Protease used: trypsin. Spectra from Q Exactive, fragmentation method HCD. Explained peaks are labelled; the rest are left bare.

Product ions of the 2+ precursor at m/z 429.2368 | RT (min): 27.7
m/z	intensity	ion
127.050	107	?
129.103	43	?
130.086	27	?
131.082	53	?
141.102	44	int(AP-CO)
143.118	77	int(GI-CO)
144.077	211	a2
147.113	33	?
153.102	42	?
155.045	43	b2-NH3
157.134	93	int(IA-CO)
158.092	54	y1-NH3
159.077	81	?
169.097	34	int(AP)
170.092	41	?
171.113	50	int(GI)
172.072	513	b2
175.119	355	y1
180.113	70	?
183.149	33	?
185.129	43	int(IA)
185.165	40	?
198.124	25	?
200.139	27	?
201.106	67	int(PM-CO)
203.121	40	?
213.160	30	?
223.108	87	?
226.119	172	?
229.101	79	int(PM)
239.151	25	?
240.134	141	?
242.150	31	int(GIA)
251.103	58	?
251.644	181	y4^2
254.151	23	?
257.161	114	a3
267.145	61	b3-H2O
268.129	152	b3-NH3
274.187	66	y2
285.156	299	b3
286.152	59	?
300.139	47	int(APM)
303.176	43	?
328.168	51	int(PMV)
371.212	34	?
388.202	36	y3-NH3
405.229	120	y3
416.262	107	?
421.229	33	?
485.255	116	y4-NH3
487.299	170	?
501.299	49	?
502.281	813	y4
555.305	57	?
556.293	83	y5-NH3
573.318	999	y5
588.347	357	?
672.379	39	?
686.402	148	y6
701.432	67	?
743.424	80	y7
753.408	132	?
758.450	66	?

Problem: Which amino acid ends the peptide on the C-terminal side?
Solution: Arginine, written R.

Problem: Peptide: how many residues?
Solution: 8 amino acid residues.

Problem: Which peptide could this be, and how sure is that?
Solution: NGIAPMVR
Reliability: secure

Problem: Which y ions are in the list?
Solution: y1, y2, y3, y4, y5, y6 and y7.

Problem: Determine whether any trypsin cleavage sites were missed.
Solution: None present.